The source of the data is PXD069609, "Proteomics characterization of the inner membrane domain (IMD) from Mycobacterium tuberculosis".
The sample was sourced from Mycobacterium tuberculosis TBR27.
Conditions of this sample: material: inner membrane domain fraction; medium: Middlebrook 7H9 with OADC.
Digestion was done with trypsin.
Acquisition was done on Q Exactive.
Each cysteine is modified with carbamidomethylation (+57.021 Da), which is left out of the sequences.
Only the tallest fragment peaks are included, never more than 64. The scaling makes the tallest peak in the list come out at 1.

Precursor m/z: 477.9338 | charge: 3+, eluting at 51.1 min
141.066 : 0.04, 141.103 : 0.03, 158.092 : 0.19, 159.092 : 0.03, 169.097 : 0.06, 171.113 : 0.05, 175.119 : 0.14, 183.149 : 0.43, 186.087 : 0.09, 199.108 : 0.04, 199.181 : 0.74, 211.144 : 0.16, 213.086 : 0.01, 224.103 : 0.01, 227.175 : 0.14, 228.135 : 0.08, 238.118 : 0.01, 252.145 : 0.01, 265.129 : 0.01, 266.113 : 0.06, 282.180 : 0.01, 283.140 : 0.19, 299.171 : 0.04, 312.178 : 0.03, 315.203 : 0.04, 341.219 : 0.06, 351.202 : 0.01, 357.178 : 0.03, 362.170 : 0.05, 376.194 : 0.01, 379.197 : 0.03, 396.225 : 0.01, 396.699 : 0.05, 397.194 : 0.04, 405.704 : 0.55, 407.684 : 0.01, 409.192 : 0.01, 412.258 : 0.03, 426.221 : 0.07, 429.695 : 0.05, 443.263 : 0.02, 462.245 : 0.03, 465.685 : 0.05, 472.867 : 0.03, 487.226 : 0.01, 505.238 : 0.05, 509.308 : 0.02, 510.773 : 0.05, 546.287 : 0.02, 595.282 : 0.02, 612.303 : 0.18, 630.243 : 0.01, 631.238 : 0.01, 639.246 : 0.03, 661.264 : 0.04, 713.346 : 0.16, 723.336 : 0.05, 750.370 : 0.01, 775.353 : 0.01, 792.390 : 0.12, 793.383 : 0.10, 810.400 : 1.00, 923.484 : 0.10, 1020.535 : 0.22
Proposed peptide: LINAPLPTWNHR [0.99]
PTMs: none | Chemical formula: C66H102N20O16 | Calculated monoisotopic mass: 1430.7783 Da | Share of listed intensity explained: 88% | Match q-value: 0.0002
Fragment assignments: 141.103 (int(AP-CO)); 158.092 (y1-NH3); 159.092 (imm. W); 169.097 (int(AP)); 171.113 (int(PT-CO)); 175.119 (y1); 183.149 (int(PL-CO)); 186.087 (int(NA)); 199.108 (int(PT)); 199.181 (a2); 211.144 (int(PL)); 227.175 (b2); 228.135 (int(IN)); 282.180 (int(APL)); 283.140 (int(NAP)); 299.171 (int(INA)); 312.178 (y2); 341.219 (b3); 357.178 (y5^2); 396.225 (int(INAP)); 396.699 (y6-H2O^2); 397.194 (y6-NH3^2); 405.704 (y6^2); 409.192 (y3-NH3); 412.258 (b4); 426.221 (y3); 462.245 (y7^2); 509.308 (b5); 510.773 (y8^2); 546.287 (y9^2); 612.303 (y4); 713.346 (y5); 792.390 (y6-H2O); 793.383 (y6-H2O isotope); 810.400 (y6); 923.484 (y7); 1020.535 (y8)